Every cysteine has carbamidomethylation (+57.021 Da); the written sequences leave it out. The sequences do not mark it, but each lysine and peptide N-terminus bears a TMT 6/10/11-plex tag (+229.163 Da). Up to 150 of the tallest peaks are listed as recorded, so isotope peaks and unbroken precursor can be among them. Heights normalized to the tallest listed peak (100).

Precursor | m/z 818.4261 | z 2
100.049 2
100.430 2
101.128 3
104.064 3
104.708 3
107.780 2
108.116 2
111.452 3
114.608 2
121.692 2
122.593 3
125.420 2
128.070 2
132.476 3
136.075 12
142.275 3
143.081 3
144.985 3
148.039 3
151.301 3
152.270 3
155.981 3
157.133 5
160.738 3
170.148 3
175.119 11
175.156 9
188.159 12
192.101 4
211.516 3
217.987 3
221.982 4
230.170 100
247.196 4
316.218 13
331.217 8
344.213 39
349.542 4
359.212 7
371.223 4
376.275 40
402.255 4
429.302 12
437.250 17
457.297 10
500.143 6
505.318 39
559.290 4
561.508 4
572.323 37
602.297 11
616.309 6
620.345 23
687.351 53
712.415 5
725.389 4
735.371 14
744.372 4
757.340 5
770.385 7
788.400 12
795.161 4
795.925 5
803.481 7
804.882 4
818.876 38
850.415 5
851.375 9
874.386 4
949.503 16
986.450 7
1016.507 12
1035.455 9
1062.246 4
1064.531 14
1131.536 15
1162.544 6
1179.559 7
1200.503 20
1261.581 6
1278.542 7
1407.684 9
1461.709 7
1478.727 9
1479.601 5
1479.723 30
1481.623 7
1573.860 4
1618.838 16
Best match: NLDDTIDDEK (99%)
Theoretical neutral mass: 1634.8405 Da
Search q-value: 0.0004
Taxon: Mus musculus
Order not shown by the fragments: none
Matched peaks: {"230.17": "cleaved tag", "316.22": "a1", "344.21": "b1", "376.28": "y1", "429.30": "a2", "457.30": "b2", "505.32": "y2", "572.32": "b3", "620.35": "y3", "687.35": "b4", "735.37": "y4", "770.39": "b5-H2O", "788.40": "b5", "949.50": "y6", "1016.51": "b7", "1064.53": "y7", "1131.54": "b8", "1179.56": "y8"}

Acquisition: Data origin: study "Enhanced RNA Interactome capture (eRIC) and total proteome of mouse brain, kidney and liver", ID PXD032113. The sample derives from Mus musculus. Sample conditions: strain: C57BL/6J; genotype: wild type. Protease for the digest: trypsin. Data acquired on Orbitrap Fusion Lumos.